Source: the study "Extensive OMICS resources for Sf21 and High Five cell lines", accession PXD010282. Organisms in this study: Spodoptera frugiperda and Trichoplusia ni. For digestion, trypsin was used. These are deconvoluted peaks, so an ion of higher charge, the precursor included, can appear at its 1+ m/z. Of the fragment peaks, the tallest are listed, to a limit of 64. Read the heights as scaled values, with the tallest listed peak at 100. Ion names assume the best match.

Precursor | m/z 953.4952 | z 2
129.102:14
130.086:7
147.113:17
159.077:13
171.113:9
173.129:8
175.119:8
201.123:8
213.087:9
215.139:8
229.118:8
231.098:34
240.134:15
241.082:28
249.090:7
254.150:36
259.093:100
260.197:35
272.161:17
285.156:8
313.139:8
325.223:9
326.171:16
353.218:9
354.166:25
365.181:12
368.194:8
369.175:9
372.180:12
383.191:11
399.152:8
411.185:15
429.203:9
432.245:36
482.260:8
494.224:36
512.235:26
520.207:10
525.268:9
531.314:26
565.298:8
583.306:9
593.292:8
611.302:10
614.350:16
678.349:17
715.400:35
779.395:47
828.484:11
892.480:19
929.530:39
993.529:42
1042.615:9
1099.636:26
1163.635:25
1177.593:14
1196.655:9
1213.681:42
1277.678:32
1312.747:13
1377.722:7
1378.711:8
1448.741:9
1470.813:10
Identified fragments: y1 147.113 | y2 260.197 | y4 432.245 | y5 531.314 | y6 678.349 | y7 779.395 | y8 892.480 | y9 993.529 | y11 1163.635 | y12 1277.678 | b2 259.093 | b3 372.180 | y1-H2O 129.102 | y1-NH3 130.086 | y6-CH4SO 614.350 | y7-CH4SO 715.400 | y8-CH4SO 828.484 | y9-CH4SO 929.530 | y10-CH4SO 1042.615 | y11-CH4SO 1099.636 | y12-CH4SO 1213.681 | y13-CH4SO 1312.747 | y15-CH4SO 1470.813 | b2-H2O 241.082 | b3-H2O 354.166 | b4-H2O 411.185 | b5-H2O 512.235 | b6-H2O 611.302 | a2 231.098 | internal-GT 159.077 | internal-IG 171.113 | internal-TV-CO 173.129 | internal-TV 201.123 | internal-LT 215.139 | internal-DL 229.118 | internal-TM(+15.99) 249.090 | internal-IGT-H2O 254.150 | internal-IGT 272.161 | internal-NGL 285.156
Candidate sequences:
* EEIGTVNGLTITM(+15.99)VGDLK - 99%
Mods: oxidation on M13
Calculated mass: 1904.9765 Da
Precursor mass error: -0.3 ppm
Bond coverage: 12 of 17
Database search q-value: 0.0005
Precursor neutral mass: 1904.976 Da